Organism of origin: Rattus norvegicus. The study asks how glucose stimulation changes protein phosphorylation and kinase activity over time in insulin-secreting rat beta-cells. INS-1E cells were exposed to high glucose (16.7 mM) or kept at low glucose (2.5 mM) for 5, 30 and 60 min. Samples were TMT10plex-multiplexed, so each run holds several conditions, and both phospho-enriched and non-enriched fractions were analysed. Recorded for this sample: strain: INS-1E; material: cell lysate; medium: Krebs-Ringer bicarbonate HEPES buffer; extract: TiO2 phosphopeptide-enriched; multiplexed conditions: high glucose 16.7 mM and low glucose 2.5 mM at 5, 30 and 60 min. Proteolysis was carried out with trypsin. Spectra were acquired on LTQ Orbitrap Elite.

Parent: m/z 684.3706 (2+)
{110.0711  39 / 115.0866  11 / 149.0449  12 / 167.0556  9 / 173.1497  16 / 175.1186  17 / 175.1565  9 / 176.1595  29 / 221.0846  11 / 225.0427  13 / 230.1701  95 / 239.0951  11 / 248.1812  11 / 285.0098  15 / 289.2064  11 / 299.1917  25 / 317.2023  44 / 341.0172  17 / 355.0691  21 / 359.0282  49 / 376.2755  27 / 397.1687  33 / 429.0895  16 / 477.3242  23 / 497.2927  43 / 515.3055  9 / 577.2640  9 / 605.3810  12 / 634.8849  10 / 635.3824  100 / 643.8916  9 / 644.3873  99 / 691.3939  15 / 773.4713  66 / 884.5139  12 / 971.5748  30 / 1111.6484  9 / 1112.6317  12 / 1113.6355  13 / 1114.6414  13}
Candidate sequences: {"[TMT6plex]-S[Phospho]PTPAQTK[TMT6plex]": "98%"}
Elemental formula: C51[13C]8H101N12[15N]2O20P
Error: +0.2 ppm
Measured neutral mass: 1366.727 Da
Residues whose order the peaks leave open: P2-T3, P4-A5
What each peak is: tag ion (230.1701), y1 (376.2755), b1 (397.1687), y2 (477.3242), b3-H3PO4 (497.2927), b3-H2O (577.2640), y3 (605.3810), p-H3PO4^2 (635.3824), y5 (773.4713), y7 (971.5748)